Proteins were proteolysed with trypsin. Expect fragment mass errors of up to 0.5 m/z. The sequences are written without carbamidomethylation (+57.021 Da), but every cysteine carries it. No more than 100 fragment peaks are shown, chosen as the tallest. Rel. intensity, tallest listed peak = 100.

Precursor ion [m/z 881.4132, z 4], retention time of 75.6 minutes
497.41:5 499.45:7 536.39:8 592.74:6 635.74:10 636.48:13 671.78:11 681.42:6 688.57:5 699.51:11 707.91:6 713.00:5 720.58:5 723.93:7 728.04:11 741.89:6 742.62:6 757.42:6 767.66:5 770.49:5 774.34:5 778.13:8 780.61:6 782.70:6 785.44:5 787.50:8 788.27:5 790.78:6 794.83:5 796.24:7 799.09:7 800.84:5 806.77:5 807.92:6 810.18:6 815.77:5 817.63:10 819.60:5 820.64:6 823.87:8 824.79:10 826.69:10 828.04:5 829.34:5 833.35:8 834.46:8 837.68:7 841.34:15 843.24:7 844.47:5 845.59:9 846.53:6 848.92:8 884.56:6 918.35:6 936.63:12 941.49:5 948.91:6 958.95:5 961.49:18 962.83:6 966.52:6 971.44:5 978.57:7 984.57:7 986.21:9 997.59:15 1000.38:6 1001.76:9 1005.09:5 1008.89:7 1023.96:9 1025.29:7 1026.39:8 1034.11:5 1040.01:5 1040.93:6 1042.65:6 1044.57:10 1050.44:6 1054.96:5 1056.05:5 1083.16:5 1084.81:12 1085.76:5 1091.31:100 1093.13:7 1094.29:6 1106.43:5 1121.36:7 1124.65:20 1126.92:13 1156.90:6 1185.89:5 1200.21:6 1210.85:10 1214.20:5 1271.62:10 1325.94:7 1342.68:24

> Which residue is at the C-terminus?
K = lysine.

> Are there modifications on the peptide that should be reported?
Yes, the following: oxidation on M32.

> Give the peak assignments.
y4: 536.39
y5: 699.51
y6: 770.49
y7: 884.56
y8: 997.59
y11: 1210.85
y18^2: 936.63
y19^2: 986.21
y20^2: 1042.65
y21^2: 1091.31
y22^2: 1126.92
y23^2: 1200.21
b9: 961.49
b10: 1124.65
b11: 1271.62
b11^2: 636.48
b12: 1342.68
b15^2: 826.69
y5-18: 681.42

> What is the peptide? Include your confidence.
NPGDEGYIDYFAPIVADAEAGFGGVLNAYELM[+15.9949]K
Estimated probability: 99%
Alternatives: none